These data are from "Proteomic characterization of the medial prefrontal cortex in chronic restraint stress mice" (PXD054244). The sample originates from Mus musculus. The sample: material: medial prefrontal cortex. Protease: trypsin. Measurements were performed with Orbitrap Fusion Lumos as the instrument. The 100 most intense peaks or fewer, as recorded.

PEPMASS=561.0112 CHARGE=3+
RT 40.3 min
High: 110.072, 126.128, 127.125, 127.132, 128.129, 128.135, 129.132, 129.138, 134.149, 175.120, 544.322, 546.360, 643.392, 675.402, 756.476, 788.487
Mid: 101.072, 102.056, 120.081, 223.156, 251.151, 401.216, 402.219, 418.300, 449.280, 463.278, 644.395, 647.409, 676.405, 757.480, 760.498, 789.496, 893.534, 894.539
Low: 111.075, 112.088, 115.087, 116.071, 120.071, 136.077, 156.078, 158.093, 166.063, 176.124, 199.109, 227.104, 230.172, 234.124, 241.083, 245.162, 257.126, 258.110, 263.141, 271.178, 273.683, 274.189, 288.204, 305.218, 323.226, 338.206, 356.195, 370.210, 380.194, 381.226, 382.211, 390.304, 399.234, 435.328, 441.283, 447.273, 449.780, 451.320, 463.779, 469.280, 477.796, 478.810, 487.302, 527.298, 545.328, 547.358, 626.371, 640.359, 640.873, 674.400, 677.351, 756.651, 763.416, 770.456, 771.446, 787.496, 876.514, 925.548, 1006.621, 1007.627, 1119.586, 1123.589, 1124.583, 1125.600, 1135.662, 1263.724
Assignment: [TMTpro]-LQELHIVGAQLR 99%
Modified residues: a TMTpro tag on the N-terminus; Theoretical neutral mass: 1680.0007 Da; Precursor error: +6.6 ppm; Share of listed intensity explained: 86%; Cleavages seen: 10 of 11; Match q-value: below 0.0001
Identified fragments: 110.072 (Imm-H) | 675.402 (b3) | 643.392 (y6) | 788.487 (b4) | 756.476 (y7) | 127.132 (tag reporter) | 134.149 (tag reporter) | 127.125 (tag reporter) | 128.129 (tag reporter) | 129.132 (tag reporter) | 126.128 (tag reporter) | 128.135 (tag reporter) | 129.138 (tag reporter) | 544.322 (y5) | 175.120 (y1) | 546.360 (b2) | 418.300 (b1) | 893.534 (y8) | 463.278 (b5++) | 223.156 (internal LH-CO) | 644.395 (y6 iso1) | 647.409 (a3) | 789.496 (b4 iso1) | 757.480 (y7 iso1) | 102.056 (Imm-E) | 676.405 (b3 iso1) | 251.151 (internal LH) | 101.072 (Imm-Q) | 894.539 (y8 iso1) | 158.093 (y1-NH3) | 257.126 (internal GAQ) | 1263.724 (y11) | 1006.621 (y9) | 390.304 (a1) | 1135.662 (y10) | 271.178 (y2-NH3) | 305.218 (tag ion) | 545.328 (y5 iso1) | 356.195 (internal VGAQ) | 487.302 (y4) | 626.371 (y6-NH3) | 112.088 (Imm-R-NH3) | 547.358 (b2 iso1) | 111.075 (Imm-H iso1) | 258.110 (internal QE) | 463.779 (b5++ iso1) | 447.273 (y8++) | 876.514 (y8-NH3) | 288.204 (y2) | 1007.627 (y9 iso1) | 176.124 (y1 iso1) | 370.210 (internal GAQL) | 380.194 (internal ELH) | 925.548 (b5) | 399.234 (y3-NH3) | 527.298 (y5-NH3)